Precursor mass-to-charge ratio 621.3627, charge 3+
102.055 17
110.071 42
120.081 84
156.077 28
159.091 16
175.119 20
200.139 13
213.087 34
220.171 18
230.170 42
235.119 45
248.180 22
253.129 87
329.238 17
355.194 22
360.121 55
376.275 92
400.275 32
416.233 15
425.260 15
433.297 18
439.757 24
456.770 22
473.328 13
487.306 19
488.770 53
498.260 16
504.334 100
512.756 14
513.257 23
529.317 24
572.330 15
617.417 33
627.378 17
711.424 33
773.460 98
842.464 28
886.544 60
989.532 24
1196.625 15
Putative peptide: [TMT6plex]-VLTTELPDM[Oxidation]IQK[TMT6plex] (almost certain)
Error: +1.4 ppm
Explained intensity: 45%
Stretches of unproven order: L2-E5, P7-M9
Peak assignments: 504.33 y2, 773.46 b5, 376.28 y1, 886.54 b6, 360.12 internal-PDM[Oxidation], 488.77 y6²⁺, 230.17 tag ion, 617.42 y3, 456.77 y6-CH4SO²⁺, 487.31 y2-NH3, 329.24 b1, 102.06 E immonium

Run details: This one is from Oceanidesulfovibrio marinus. Sample details: run type: fraction series; strain: CS1; material: cells. Digested with trypsin. The measurements used Q Exactive Plus as the mass spectrometer and HCD for fragmentation.